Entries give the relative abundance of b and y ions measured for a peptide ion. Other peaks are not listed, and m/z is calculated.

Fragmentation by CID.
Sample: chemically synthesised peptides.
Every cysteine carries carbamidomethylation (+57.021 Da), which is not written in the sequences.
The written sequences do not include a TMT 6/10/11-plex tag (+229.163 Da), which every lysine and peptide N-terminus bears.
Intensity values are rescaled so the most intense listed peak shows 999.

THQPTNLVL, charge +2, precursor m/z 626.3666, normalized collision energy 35
397.7216[10] [b5++]
454.7430[130] [b6++]
468.2768[40] [b2]
511.2850[999] [b7++]
560.8193[500] [b8++]
596.3354[160] [b3]
656.3978[50] [y6]
784.4564[10] [y7]
794.4358[10] [b5]
908.4788[10] [b6]
1021.5628[10] [b7]

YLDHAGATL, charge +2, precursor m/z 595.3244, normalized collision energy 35
233.1496[30] [y2]
379.7054[310] [b4++]
393.2336[10] [b1]
415.2239[260] [b5++]
432.2453[40] [y5]
443.7346[789] [b6++]
479.2532[999] [b7++]
506.3176[80] [b2]
529.7770[559] [b8++]
569.3042[50] [y6]
621.3445[220] [b3]
758.4034[270] [b4]
829.4406[120] [b5]
886.4620[30] [b6]
957.4991[30] [b7]

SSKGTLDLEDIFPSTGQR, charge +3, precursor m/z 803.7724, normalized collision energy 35
460.2843[40] [b5++]
461.2467[20] [y4]
516.8263[60] [b6++]
548.2787[20] [y5]
574.3398[989] [b7++]
575.2804[70] [y10++]
630.8818[120] [b8++]
631.8224[20] [y11++]
645.3315[280] [y6]
689.3359[10] [y12++]
695.4031[130] [b9++]
745.8779[10] [y13++]
752.9166[999] [b10++]
761.4922[20] [b3]
792.3999[160] [y7]
809.4586[170] [b11++]
882.9929[160] [b12++]
905.4839[230] [y8]
931.5192[10] [b13++]
975.0352[20] [b14++]
1020.5109[100] [y9]
1025.5591[10] [b15++]
1047.0575[30] [y17++]
1118.0991[50] [b17++]
1147.6724[10] [b7]
1149.5535[50] [y10]
1262.6376[200] [y11]
1377.6644[40] [y12]